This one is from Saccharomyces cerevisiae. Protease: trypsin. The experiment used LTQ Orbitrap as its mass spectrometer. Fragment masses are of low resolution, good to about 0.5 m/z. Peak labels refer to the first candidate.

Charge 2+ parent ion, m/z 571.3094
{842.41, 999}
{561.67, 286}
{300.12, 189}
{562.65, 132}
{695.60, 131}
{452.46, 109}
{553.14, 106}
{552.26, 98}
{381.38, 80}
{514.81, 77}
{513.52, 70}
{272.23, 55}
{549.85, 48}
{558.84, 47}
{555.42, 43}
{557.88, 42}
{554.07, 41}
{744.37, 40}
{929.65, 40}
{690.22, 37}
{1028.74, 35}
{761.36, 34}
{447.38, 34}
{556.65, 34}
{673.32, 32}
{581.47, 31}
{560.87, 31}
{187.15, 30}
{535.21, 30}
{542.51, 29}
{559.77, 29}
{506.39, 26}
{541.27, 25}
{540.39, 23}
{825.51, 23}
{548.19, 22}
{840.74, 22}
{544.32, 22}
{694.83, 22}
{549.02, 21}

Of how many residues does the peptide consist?
The peptide has 9 residues.

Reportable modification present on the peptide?
Yes, this peptide carries a heavy SILAC label on R9.

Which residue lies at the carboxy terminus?
Arginine, i.e. R.

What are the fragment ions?
381.38 = y3 +SLR[Label:13C(6)] | 452.46 = y4 +A | 581.47 = y5 +E | 695.60 = y6 +N | 842.41 = y7 +F | 1028.74 = y8 +W | 300.12 = b2 +IW | 447.38 = b3 +F | 761.36 = b6 +NEA | 825.51 = y7-NH3 | 544.32 = b4-NH3 | 673.32 = b5-NH3 | 744.37 = b6-NH3 | 272.23 = a2

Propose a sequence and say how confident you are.
IWFNEASLR[Label:13C(6)]
Estimated probability: 0.99

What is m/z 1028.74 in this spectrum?
m/z 1028.74 corresponds to y8, i.e. the last 8 residues (WFNEASLR), charge 1+.

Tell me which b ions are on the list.
b2, b3 and b6.